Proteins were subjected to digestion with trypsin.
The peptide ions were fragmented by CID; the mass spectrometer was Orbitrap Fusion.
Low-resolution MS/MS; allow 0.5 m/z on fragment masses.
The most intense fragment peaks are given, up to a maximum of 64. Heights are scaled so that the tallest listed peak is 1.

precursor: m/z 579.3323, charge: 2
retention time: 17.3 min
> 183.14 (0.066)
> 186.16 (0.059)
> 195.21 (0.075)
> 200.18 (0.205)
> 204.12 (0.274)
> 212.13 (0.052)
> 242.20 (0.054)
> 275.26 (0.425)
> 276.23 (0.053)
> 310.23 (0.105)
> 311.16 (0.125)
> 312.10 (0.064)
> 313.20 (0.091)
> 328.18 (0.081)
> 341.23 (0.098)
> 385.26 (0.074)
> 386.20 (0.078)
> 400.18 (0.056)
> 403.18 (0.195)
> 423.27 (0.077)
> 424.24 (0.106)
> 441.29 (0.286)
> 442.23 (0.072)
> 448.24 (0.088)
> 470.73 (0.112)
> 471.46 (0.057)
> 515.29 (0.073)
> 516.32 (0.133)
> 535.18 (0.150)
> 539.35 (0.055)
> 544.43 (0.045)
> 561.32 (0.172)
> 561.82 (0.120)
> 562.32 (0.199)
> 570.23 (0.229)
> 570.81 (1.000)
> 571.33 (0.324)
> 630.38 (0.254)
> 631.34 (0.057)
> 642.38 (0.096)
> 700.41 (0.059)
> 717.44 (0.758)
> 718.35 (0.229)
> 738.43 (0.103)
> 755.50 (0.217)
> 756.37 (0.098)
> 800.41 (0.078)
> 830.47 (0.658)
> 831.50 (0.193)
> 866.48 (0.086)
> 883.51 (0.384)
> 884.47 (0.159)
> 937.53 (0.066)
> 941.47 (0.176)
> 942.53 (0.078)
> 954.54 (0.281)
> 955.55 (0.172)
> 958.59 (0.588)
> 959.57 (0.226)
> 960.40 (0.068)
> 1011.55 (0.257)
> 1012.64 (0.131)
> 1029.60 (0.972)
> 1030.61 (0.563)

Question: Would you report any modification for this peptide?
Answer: No reportable modification.

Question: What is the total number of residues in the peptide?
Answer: The peptide has 11 residues.

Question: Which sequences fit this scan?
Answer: KAQLSNIQAGK
Confidence: 0.99
Could also be: none

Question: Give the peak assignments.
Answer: {"b2-NH3": 183.14, "y2-H2O": 186.16, "b2": 200.18, "y2": 204.12, "y3": 275.26, "b3-H2O": 310.23, "b3-NH3": 311.16, "b3": 328.18, "y4-H2O": 385.26, "y4-NH3": 386.20, "y4": 403.18, "b4-H2O": 423.27, "b4-NH3": 424.24, "b4": 441.29, "b4 isotope": 442.23, "y10^2": 515.29, "y5": 516.32, "precursor-H2O^2": 570.81, "y6": 630.38, "y6 isotope": 631.34, "b6": 642.38, "y7-NH3": 700.41, "y7": 717.44, "y7 isotope": 718.35, "b7-NH3": 738.43, "b7": 755.50, "b7 isotope": 756.37, "y8": 830.47, "y8 isotope": 831.50, "b8-NH3": 866.48, "b8": 883.51, "b8 isotope": 884.47, "b9-NH3": 937.53, "b9": 954.54, "b9 isotope": 955.55, "y9": 958.59, "y9 isotope": 959.57, "b10": 1011.55, "b10 isotope": 1012.64, "y10": 1029.60, "y10 isotope": 1030.61}